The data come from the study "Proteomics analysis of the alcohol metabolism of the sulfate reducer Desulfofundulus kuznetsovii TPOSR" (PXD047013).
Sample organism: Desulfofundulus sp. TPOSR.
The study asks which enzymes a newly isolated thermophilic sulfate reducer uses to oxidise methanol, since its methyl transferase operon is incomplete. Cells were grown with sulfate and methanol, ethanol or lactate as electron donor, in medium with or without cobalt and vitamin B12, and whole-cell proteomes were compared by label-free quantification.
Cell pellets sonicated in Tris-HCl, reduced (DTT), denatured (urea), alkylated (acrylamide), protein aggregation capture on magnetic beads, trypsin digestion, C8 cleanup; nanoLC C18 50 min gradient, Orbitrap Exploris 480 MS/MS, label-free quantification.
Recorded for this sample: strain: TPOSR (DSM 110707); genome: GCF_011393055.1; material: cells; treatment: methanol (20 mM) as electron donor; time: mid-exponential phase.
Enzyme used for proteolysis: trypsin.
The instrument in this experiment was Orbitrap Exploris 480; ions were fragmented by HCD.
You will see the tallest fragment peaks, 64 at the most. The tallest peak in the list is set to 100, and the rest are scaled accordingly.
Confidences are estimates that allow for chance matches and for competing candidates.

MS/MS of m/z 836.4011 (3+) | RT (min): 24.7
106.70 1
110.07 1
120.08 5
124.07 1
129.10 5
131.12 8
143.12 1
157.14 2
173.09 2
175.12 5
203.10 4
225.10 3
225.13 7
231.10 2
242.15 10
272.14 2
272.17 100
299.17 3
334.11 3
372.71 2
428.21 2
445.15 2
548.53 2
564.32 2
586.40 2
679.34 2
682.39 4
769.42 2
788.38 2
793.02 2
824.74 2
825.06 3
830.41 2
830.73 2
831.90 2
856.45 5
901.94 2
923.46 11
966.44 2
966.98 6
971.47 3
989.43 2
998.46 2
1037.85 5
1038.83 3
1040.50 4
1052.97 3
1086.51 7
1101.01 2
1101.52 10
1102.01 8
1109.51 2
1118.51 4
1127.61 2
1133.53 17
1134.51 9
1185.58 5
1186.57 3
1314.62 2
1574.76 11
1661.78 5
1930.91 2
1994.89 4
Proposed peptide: LQGEM[Oxidation]SPYEVDDSSPSIIRDPR (probable)
Monoisotopic mass: 2506.1646 Da; Precursor error: +6.7 ppm; Share of listed intensity explained: 60%; Bonds covered: 9 of 21; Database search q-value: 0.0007; Protein: NAD(P)-dependent iron-only hydrogenase catalytic subunit (SAMN02745219_01250, A0A1M6EME0); Measured neutral mass: 2506.181 Da
Assigned peaks:
106.70 1 ?
110.07 1 ?
120.08 5 ?
124.07 1 ?
129.10 5 ?
131.12 8 ?
143.12 1 ?
157.14 2 ?
173.09 2 ?
175.12 5 y1
203.10 4 ?
225.10 3 ?
225.13 7 b2-NH3
231.10 2 ?
242.15 10 b2
272.14 2 ?
272.17 100 y2
299.17 3 b3
334.11 3 int GEM[Oxidation]
372.71 2 ?
428.21 2 b4
445.15 2 ?
548.53 2 ?
564.32 2 y10++
586.40 2 ?
679.34 2 y12++
682.39 4 int PSIIRD
769.42 2 ?
788.38 2 ?
793.02 2 ?
824.74 2 ?
825.06 3 ?
830.41 2 prec-H2O+++
830.73 2 prec-NH3+++
831.90 2 ?
856.45 5 ?
901.94 2 ?
923.46 11 y16++
966.44 2 ?
966.98 6 y17++
971.47 3 ?
989.43 2 ?
998.46 2 ?
1037.85 5 ?
1038.83 3 ?
1040.50 4 y18++
1052.97 3 ?
1086.51 7 b10-CH4SO
1101.01 2 ?
1101.52 10 y20-CH4SO++
1102.01 8 ?
1109.51 2 b20-H2O++
1118.51 4 b20++
1127.61 2 y10
1133.53 17 y20++
1134.51 9 ?
1185.58 5 ?
1186.57 3 ?
1314.62 2 ?
1574.76 11 ?
1661.78 5 ?
1930.91 2 ?
1994.89 4 ?